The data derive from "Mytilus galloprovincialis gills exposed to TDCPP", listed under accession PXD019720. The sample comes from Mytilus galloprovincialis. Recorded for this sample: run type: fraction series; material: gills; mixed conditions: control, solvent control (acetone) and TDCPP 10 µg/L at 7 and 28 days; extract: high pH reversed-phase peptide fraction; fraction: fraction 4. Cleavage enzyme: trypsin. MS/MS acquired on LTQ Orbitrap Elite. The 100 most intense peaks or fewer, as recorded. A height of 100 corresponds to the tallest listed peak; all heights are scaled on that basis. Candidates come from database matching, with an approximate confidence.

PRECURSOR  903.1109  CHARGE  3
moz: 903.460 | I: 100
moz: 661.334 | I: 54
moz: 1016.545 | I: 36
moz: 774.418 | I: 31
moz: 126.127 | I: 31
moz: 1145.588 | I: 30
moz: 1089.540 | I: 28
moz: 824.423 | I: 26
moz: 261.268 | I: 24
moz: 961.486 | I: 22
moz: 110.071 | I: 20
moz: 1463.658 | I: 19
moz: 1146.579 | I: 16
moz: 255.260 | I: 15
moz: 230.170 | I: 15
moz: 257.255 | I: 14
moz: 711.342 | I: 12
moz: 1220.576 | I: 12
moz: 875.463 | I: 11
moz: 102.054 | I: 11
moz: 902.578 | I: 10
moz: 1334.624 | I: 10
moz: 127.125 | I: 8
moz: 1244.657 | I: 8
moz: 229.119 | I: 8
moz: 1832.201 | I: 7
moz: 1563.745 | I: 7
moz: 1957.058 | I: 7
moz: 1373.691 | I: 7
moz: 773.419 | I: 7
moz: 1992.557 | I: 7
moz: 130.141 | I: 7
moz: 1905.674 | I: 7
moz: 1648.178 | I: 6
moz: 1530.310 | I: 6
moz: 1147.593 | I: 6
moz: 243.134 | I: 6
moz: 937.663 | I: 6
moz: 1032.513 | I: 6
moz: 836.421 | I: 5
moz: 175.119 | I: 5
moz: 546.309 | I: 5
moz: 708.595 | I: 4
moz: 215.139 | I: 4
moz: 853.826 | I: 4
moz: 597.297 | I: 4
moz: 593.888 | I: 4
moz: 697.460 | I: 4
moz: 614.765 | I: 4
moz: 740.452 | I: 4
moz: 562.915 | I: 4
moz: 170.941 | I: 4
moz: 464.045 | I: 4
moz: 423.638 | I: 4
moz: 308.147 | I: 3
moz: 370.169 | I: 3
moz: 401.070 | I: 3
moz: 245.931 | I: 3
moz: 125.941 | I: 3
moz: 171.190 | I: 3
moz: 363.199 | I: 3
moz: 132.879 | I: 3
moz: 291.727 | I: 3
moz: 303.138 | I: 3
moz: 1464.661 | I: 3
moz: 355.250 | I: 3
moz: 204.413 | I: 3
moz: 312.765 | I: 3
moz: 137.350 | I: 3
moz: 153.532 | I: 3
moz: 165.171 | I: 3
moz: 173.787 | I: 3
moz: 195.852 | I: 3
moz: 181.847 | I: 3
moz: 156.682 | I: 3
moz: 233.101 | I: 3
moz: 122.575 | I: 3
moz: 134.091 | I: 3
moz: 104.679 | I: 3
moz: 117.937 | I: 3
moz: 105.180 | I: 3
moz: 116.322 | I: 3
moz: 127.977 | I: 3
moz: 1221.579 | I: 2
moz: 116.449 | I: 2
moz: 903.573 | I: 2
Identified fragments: [(102.054, "imm(E)"), (110.071, "imm(H)"), (122.575, "y2-H2O(2+)"), (126.127, "reporter ion"), (127.125, "reporter ion"), (130.141, "reporter ion"), (175.119, "y1"), (215.139, "internal LE-CO"), (229.119, "internal DL"), (230.170, "tag ion"), (243.134, "internal LE"), (363.199, "y3"), (546.309, "b3"), (597.297, "y5"), (661.334, "b4"), (711.342, "y6"), (774.418, "b5"), (824.423, "y7"), (961.486, "y8"), (1016.545, "b7"), (1032.513, "y9"), (1089.540, "y10"), (1145.588, "b8"), (1220.576, "y11"), (1221.579, "y11 isotope"), (1244.657, "b9"), (1334.624, "y12"), (1373.691, "b10"), (1463.658, "y13"), (1464.661, "y13 isotope")]
Peptide call: (+229.16)-SQTDLELEVENMGAHLNAYTSR
How sure: confident
Modified residues: a TMT 6/10/11-plex tag on the N-terminus; Elemental formula: C111[13C]4H184N31[15N]O41S; Precursor error: -0.5 ppm; Bonds covered: 16 of 21; Source protein: Mitochondrial-processing peptidase subunit beta (MGAL_10B028366, A0A8B6G0R5); Order taken from the database: S1-T3, E6-L7, A18-Y19, T20-S21